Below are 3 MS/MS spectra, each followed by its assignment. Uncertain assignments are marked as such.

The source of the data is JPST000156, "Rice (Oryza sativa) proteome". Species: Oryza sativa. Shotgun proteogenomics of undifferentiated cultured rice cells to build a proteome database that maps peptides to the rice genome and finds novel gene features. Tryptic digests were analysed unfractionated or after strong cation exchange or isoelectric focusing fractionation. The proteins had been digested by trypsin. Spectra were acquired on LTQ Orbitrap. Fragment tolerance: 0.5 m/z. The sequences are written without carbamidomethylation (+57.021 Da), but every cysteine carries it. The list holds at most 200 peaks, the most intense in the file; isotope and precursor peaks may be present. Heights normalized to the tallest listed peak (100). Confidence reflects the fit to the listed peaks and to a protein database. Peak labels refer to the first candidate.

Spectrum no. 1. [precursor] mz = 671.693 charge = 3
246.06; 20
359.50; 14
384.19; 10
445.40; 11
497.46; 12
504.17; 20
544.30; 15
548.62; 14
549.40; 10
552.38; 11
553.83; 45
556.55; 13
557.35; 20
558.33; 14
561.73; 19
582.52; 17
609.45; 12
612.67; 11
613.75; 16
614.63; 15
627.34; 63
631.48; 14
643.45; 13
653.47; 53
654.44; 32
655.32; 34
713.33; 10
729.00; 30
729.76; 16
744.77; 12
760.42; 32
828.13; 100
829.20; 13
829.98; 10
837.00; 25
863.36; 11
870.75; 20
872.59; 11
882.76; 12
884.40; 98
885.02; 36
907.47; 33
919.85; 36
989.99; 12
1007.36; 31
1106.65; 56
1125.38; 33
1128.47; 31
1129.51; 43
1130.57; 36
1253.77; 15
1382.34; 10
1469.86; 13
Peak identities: 246.06 [y2+], 544.30 [y5+], 631.48 [y6+], 760.42 [y7+], 907.47 [y8+], 552.38 [b5+], 653.47 [b6+], 1106.65 [b11+], 553.83 [b11++], 1253.77 [b12+], 627.34 [b12++], 1469.86 [b14+], 828.13 [b16++], 884.40 [b17++], 919.85 [b18++], 504.17 [b10++ or y9++]
Match: IPVLETPEGAVFESNAIAR
Conf.: 99%
Other possibilities: n/a
PTMs: none; Calculated monoisotopic mass: 2012.0579 Da; Bond coverage: 9 of 18

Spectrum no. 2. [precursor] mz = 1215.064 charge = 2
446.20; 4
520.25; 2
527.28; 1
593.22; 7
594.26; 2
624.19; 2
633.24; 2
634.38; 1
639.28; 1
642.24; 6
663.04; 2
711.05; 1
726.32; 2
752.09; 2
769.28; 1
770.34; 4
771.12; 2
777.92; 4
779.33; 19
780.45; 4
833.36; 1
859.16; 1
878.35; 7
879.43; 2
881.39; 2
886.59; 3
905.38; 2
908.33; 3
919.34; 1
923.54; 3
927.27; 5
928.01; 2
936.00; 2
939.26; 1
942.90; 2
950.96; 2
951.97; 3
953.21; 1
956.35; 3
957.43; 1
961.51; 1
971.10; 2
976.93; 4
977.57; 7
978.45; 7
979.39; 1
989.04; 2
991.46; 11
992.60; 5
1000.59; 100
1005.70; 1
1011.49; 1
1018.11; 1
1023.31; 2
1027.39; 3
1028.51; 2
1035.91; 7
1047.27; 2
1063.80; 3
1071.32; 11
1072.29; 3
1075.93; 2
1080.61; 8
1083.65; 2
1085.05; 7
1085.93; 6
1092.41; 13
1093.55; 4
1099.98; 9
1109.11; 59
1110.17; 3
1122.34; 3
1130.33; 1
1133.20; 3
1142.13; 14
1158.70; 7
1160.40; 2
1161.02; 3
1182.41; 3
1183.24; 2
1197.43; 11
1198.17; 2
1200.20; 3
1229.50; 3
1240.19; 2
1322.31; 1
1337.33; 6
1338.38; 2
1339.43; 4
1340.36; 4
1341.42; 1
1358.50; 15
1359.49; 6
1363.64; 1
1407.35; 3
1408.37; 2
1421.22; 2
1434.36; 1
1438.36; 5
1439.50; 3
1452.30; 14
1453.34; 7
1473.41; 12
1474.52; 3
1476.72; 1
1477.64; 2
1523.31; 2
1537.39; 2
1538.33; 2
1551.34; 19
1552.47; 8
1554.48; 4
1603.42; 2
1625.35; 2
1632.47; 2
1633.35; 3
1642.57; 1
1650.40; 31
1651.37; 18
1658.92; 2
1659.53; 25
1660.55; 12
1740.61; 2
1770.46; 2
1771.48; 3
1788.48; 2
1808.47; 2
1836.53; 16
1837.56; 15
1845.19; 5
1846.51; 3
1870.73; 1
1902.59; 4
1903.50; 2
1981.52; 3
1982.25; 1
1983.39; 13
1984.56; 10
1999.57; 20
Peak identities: 446.20 [y3+], 593.22 [y4+], 779.33 [y5+], 878.35 [y6+], 1092.41 [y8+], 1229.50 [y9+], 1358.50 [y10+], 1473.41 [y11+], 1659.53 [y13+], 1902.59 [y16+], 1999.57 [y17+], 1000.59 [y17++], 1109.11 [y19++], 956.35 [b10+], 1071.32 [b11+], 1200.20 [b12+], 1337.33 [b13+], 1452.30 [b14+], 1551.34 [b15+], 1650.40 [b16+], 1836.53 [b17+], 1983.39 [b18+], 1142.13 [b20++], 1340.36 [y10-H2O+], 1771.48 [y14-NH3+], 991.46 [y17-H2O++], 1099.98 [y19-H2O++], 594.26 [y4+ isotope], 780.45 [y5+ isotope], 879.43 [y6+ isotope], 957.43 [b10+ isotope], 1072.29 [b11+ isotope], 1093.55 [y8+ isotope], 1338.38 [b13+ isotope], 1359.49 [y10+ isotope], 1453.34 [b14+ isotope], 1474.52 [y11+ isotope], 1552.47 [b15+ isotope], 1651.37 [b16+ isotope], 1660.55 [y13+ isotope], 1837.56 [b17+ isotope], 1903.50 [y16+ isotope], 1984.56 [b18+ isotope]
Match: IVGCPGGEGEDEHDVVWFWLK
Conf.: 99%
Other possibilities: n/a
PTMs: only the fixed ones; Calculated monoisotopic mass: 2428.1158 Da; Bond coverage: 14 of 20

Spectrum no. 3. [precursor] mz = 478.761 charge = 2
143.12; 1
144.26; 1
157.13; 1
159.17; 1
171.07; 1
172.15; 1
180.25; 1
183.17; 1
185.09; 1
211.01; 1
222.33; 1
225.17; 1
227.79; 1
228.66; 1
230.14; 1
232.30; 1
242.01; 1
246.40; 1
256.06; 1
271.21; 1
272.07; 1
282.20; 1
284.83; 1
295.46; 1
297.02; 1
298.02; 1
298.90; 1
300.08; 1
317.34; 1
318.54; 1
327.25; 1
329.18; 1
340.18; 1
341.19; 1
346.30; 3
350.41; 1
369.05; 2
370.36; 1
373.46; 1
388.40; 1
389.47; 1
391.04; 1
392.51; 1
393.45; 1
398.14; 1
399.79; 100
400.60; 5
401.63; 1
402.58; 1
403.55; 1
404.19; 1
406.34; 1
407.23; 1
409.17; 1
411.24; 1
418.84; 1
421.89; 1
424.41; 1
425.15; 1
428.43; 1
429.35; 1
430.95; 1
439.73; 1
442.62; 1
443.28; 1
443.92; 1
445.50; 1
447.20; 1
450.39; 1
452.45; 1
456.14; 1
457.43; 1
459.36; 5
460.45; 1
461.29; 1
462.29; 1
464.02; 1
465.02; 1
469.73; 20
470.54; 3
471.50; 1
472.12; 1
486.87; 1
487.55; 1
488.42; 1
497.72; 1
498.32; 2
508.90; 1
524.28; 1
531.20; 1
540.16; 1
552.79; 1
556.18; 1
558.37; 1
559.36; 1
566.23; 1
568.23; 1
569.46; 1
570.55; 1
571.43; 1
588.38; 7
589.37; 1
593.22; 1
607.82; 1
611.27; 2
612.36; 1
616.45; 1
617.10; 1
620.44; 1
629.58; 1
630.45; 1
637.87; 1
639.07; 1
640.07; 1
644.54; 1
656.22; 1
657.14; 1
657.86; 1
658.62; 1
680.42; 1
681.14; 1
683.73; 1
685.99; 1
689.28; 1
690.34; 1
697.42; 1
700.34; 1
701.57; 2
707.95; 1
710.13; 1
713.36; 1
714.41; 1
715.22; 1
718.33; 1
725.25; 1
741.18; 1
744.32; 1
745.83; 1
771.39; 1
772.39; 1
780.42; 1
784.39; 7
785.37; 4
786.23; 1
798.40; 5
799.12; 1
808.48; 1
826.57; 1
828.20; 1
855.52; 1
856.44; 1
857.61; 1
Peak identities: 346.30 [y3+], 459.36 [y4+], 588.38 [y5+], 701.57 [y6+], 798.40 [y7+], 399.79 [y7++], 498.32 [b5+], 469.73 [prec-H2O++], 460.45 [y4+ isotope], 589.37 [y5+ isotope]
Match: ASPIEINGR
Conf.: 50%
Other possibilities: ASPIELNGR (prob. 50%)
These differ only by I and L, which have the same mass.